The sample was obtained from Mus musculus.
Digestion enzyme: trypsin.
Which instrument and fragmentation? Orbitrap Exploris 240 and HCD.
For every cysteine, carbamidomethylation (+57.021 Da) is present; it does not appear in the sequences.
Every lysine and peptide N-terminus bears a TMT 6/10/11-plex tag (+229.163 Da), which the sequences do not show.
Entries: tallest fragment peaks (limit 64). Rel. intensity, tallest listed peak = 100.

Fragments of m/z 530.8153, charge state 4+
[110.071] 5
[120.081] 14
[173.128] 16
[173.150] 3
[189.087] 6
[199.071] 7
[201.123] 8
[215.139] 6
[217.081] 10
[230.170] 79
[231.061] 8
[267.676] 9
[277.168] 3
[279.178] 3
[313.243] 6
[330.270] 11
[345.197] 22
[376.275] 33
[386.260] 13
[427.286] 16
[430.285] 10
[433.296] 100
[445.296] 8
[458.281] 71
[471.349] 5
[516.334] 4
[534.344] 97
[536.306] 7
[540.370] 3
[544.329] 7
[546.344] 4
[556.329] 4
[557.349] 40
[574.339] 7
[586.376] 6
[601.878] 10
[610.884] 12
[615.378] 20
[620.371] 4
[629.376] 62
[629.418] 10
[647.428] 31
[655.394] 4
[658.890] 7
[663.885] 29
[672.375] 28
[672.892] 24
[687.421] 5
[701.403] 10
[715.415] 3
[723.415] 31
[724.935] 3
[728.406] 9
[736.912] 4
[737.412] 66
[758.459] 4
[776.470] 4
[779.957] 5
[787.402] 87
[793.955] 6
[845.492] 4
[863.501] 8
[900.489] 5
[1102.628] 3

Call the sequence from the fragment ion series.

Since the precursor at m/z 530.8153 has charge 4+, its neutral mass is 2119.232 Da.

We read the y series from the C-terminus, starting from water plus a proton (19.018):
y1 376.275: +357.257 = K(+229.16)
y2 433.296: +57.021 = G
y3 534.344: +101.048 = T
y4 647.428: +113.084 = L/I
y5 776.470: +129.042 = E
y6 863.501: +87.031 = S
Between the last y ion and the whole peptide (MH+): 1256.74 = unidentified residues

b series, reading in from the N-terminus, initial value a proton (1.007):
b1 345.197: +344.190 = D with the terminal +229.16
b2 458.281: +113.084 = L/I
b3 557.349: +99.068 = V
b4 672.375: +115.026 = D
b5 787.402: +115.027 = D
b6 900.489: +113.087 = L/I

The complement of y 863.501 lies 357.26 from b 900.489: K(+229.16)

The peptide that matches is DLVDDLKSELTGK, with a calculated mass of 2119.234 Da. The steps do not tell L from I, so the letters chosen there are not shown by the ladders.

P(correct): 99%
Peak identities:
189.087 int. SE-CO
199.071 int. SE-H2O
215.139 int. LT
217.081 int. SE
230.170 tag ion
231.061 int. DD
267.676 y3^2
345.197 b1
376.275 y1
427.286 int. KS-H2O
430.285 a2
433.296 y2
445.296 int. KS
458.281 b2
471.349 int. LK
516.334 y3-H2O
534.344 y3
556.329 int. KSE-H2O
557.349 b3
574.339 int. KSE
586.376 int. DLK
601.878 y7-H2O^2
610.884 y7^2
620.371 b7-H2O^2
629.376 b7^2
629.418 y4-H2O
647.428 y4
663.885 b8-H2O^2
672.375 b4
672.892 b8^2
687.421 int. LKSE
701.403 int. DDLK
724.935 y9^2
728.406 b9-H2O^2
737.412 b9^2
758.459 y5-H2O
776.470 y5
787.402 b5
793.955 b10^2
845.492 y6-H2O
863.501 y6
900.489 b6